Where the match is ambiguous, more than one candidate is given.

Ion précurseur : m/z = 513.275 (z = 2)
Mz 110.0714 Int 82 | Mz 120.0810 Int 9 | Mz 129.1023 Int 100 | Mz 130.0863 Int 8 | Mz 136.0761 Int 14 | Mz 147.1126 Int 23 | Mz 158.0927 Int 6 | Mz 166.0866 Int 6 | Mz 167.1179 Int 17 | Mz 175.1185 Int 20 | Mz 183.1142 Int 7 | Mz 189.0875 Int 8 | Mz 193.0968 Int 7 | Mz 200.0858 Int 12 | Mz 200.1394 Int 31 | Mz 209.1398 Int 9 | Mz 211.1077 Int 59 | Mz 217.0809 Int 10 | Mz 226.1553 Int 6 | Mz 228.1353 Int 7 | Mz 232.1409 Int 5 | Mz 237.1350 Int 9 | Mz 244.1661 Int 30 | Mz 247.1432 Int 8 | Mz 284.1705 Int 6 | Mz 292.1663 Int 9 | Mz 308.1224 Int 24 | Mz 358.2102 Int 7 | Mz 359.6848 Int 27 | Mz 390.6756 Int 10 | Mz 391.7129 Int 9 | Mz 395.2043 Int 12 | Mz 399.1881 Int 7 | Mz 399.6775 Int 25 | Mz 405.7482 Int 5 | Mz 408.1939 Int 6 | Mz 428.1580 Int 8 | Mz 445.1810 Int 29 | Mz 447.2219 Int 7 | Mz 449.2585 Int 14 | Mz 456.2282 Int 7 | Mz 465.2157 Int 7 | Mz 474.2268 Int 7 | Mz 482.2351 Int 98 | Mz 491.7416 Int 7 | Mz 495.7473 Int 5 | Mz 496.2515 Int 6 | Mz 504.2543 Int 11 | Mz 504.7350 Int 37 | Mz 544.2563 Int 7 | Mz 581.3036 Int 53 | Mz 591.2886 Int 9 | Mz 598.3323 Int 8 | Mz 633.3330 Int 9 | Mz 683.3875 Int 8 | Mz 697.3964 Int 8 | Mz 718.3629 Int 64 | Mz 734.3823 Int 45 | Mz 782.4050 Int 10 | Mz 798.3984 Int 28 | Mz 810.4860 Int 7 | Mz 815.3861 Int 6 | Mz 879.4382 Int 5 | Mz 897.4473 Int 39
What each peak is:
120.0810: immonium F
129.1023: y1-H2O
130.0863: y1-NH3
136.0761: immonium Y
147.1126: y1
226.1553: y2-H2O
244.1661: y2
292.1663: b2
358.2102: y3
633.3330: y5
734.3823: y6
879.4382: b7
897.4473: y7
Best candidate: KYTQFNPK
Estimated confidence: firm, 99%
Molecular formula: C48H72N12O13; Bond coverage: 6 of 7; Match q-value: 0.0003; Source protein: Bifunctional UDP-N-acetylglucosamine 2-epimerase/N-acetylmannosamine kinase (Gne, O35826); Residues the ladder does not order: Q4-F5

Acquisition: Derived from Rattus norvegicus. Sample conditions: strain: BXH6 recombinant inbred; material: liver; genotype: wild type. Digested with trypsin. Acquisition: HCD on Orbitrap Exploris 480.